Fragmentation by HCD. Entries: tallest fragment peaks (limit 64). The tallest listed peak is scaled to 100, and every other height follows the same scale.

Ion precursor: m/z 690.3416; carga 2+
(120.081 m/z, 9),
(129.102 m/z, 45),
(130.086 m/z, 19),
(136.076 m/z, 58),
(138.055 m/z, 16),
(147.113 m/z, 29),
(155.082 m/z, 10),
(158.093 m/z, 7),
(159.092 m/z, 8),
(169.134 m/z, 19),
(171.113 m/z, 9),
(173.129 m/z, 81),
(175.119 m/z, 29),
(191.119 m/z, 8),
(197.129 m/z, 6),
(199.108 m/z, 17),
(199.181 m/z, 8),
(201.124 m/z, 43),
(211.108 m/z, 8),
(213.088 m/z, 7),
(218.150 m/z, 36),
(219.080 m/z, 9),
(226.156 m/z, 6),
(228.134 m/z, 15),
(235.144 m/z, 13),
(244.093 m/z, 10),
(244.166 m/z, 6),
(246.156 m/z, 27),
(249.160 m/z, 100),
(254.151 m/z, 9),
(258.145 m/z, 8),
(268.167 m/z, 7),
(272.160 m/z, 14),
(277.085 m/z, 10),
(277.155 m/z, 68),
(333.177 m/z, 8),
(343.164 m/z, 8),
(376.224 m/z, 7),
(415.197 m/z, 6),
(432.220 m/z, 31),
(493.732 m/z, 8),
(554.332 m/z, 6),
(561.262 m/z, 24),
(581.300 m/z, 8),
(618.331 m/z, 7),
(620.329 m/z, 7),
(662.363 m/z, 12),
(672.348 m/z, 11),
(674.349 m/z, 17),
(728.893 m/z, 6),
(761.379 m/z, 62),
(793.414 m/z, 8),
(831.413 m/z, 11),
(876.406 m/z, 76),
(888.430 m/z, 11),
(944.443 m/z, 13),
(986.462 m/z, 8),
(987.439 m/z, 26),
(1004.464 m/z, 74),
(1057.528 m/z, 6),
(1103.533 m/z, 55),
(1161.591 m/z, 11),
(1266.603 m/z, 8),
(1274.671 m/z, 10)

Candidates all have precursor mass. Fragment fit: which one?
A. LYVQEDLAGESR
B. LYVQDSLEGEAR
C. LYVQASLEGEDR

B
Matched b and y ions: 7 for A, 12 for B and 8 for C.

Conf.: very strong, 99%
Annotated peaks: Imm-Y at 136.076; y1-NH3 at 158.093; int(SL-CO) at 173.129; y1 at 175.119; int(SL) at 201.124; int(VQ) at 228.134; int(QD) at 244.093; y2 at 246.156; a2 at 249.160; b2 at 277.155; int(VQD) at 343.164; b3 at 376.224; y4-NH3 at 415.197; y4 at 432.220; y9-H2O^2+ at 493.732; y5 at 561.262; y6 at 674.349; y7 at 761.379; y8 at 876.406; y9-H2O at 986.462; y9-NH3 at 987.439; y9 at 1004.464; y10 at 1103.533; y11 at 1266.603